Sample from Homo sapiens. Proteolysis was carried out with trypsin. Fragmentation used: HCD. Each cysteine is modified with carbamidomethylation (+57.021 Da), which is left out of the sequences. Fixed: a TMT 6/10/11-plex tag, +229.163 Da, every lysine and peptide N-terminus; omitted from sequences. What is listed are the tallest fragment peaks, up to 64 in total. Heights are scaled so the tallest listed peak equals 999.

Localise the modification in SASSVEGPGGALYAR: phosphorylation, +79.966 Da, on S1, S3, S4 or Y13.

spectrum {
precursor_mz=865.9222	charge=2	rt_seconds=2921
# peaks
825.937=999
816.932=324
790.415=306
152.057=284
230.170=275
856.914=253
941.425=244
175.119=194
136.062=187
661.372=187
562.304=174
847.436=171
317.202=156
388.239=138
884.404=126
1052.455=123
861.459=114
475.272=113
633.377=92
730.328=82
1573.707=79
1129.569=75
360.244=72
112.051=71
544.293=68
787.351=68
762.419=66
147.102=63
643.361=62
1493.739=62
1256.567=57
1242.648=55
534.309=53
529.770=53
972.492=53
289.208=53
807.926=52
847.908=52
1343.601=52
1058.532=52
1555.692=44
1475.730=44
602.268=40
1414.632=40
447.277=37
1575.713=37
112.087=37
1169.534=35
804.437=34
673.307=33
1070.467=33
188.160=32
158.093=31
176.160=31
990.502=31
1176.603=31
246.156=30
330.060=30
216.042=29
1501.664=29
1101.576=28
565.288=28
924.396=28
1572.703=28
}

There is a fit between b(5) at 661.372, b(6) at 790.415 and y(9) at 941.425 and Y13, and none between b(5) at 661.372, b(6) at 790.415 and y(9) at 941.425 and S4. The evidence from b(5) at 661.372, b(6) at 790.415 and y(9) at 941.425 fits Y13 and not S3. Y13 accounts for b(5) at 661.372, b(6) at 790.415 and y(9) at 941.425, which S1 cannot do. It sits on Y13: SASSVEGPGGALY(+79.97)AR.

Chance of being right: 0.99
Assigned peaks: 175.12: y(1), 246.16: y(2), 602.27: y(4), 673.31: y(5), 730.33: y(6), 787.35: y(7), 884.40: y(8), 941.43: y(9), 1070.47: y(10), 1169.53: y(11), 1256.57: y(12), 1343.60: y(13), 1414.63: y(14), 317.20: b(1), 388.24: b(2), 475.27: b(3), 562.30: b(4), 661.37: b(5), 790.42: b(6), 847.44: b(7), 1058.53: b(10), 1129.57: b(11), 1242.65: b(12), 158.09: y(1)-NH3, 924.40: y(9)-NH3, 1052.46: y(10)-H2O, 544.29: b(4)-H2O, 643.36: b(5)-H2O, 289.21: a(1), 360.24: a(2), 447.28: a(3), 534.31: a(4), 633.38: a(5), 762.42: a(6), 1101.58: a(11), 816.93: parent-H3PO4^2, 856.91: parent-H2O^2, 112.09: Imm-R-NH3, 216.04: Imm-Y(ph), 230.17: whole tag